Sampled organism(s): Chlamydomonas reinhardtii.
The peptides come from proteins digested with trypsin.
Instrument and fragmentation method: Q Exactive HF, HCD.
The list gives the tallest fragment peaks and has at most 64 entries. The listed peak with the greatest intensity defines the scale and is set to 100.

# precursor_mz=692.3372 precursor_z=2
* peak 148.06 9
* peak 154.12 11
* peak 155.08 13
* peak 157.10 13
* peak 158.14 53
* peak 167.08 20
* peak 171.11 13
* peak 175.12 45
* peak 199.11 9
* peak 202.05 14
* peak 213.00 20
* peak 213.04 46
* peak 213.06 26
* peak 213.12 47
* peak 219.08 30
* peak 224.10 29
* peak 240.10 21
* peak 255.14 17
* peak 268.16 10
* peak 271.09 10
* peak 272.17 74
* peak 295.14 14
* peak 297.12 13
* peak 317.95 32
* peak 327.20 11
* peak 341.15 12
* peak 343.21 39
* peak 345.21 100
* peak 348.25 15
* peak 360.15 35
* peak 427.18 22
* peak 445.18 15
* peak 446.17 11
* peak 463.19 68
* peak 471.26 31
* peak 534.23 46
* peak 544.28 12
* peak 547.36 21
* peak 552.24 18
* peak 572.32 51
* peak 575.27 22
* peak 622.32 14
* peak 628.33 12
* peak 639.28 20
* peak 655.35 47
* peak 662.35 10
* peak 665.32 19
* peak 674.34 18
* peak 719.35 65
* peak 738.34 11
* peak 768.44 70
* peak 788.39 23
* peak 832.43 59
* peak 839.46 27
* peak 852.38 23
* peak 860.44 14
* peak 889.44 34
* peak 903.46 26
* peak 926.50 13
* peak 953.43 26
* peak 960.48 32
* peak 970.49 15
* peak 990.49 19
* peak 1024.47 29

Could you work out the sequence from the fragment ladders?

The precursor at m/z 692.3372, charge 2+, has a neutral mass of 1382.660 Da.

y series from the C-terminal end, starting value H2O + H+ (19.018):
y1 175.12: +156.10 = R
y2 272.17: +97.05 = P
y3 343.21: +71.04 = A
y 471.26: +128.05 = tentatively Q, or A + G, order unknown
y 572.32: +101.06 = T
y 719.35: +147.03 = M(+15.99)
y 832.43: +113.08 = L/I
y 903.46: +71.03 = A
y 990.49: +87.03 = S
From the last y ion to the whole peptide (MH+): 393.18 = a stretch that the mass alone does not identify

Beginning at a proton (1.007), read the b ions from the N-terminus:
b 240.10: +239.09 = a stretch that the mass alone does not identify
b 297.12: +57.02 = G
b 552.24: +255.12 = a stretch that the mass alone does not identify
b 665.32: +113.08 = L/I

Between the cleavages of b 297.12 and y 990.49, by the precursor mass: 97.06 = P

Putting the steps together: [gap 239.09]GPSALM[+15.9949]T[gap 128.05]APR. This is not a full sequence. Leu and Ile weigh the same, so both are written L.

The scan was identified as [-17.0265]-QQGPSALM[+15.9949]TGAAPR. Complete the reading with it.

239.09 = [-17.0265]-QQ (calculated 239.091)
128.05 = GA (calculated 128.059)
Its calculated mass is 1382.661 Da, and the precursor gives 1382.660.

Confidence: almost certain
Assigned peaks:
y1: 175.12
b2: 240.10
y2-17: 255.14
y2: 272.17
b3: 297.12
y3: 343.21
b5-18: 463.19
y5: 471.26
b6-18: 534.23
y11(2+): 544.28
b6: 552.24
y6: 572.32
y7-64: 655.35
b7: 665.32
y7: 719.35
y8-64: 768.44
y8: 832.43
y9-64: 839.46
y9: 903.46
y10-64: 926.50
y10: 990.49